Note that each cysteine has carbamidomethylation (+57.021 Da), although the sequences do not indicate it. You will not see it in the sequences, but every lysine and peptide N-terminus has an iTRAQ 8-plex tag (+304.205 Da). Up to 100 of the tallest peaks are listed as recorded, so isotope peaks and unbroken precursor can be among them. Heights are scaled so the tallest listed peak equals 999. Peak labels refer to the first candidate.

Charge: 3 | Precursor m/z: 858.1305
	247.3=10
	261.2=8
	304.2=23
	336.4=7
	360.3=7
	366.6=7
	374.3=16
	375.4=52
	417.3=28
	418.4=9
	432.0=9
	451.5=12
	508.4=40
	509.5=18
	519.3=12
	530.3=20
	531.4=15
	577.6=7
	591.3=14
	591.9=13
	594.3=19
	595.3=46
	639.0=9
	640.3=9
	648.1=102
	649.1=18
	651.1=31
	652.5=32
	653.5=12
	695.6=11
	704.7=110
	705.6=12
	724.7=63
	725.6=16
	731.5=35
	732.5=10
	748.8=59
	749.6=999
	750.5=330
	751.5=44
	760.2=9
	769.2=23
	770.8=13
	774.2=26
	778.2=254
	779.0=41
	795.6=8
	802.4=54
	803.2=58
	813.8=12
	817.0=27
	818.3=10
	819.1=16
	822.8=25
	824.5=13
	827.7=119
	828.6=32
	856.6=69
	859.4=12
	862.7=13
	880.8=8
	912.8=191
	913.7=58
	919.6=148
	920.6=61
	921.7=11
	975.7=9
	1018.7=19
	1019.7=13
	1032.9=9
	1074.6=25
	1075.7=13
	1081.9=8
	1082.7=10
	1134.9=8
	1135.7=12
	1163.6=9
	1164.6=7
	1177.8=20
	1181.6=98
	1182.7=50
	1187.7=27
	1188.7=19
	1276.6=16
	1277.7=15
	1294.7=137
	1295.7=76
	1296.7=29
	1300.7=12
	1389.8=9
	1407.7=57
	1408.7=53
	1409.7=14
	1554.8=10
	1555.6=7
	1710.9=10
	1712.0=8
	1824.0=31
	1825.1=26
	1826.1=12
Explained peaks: 375.4 (y5^2) | 508.4 (y2) | 509.5 (y2+i) | 595.3 (y3) | 648.1 (y10^2) | 652.5 (y4) | 653.5 (y4+i) | 704.7 (y11^2) | 731.5 (y5-18) | 732.5 (y5-18+i) | 749.6 (y5) | 750.5 (y5+i) | 778.2 (b10^2) | 827.7 (b11^2) | 912.8 (b13^2) | 919.6 (y7) | 920.6 (y7+i) | 1181.6 (y9) | 1182.7 (y9+i) | 1294.7 (y10) | 1295.7 (y10+i) | 1407.7 (y11) | 1408.7 (y11+i) | 1824.0 (b13) | 1825.1 (b13+i)
ID: TIEECEVILM[+31.9898]VGLPGSGK (90%)
Formula: C97[13C]14H190N26[15N]2O36S2
Calculated monoisotopic mass: 2571.3749 Da
Precursor mass error: -2.0 ppm
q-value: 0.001

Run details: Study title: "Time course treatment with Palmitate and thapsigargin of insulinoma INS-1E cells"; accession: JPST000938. Sample organism: Rattus rattus. Recorded for this sample: material: INS-1E insulinoma cells; strain: INS-1E. The peptides result from digestion with trypsin. Which instrument and fragmentation? LTQ Orbitrap Velos and CID. Fragments were measured at unit resolution, so match them within 0.5 m/z.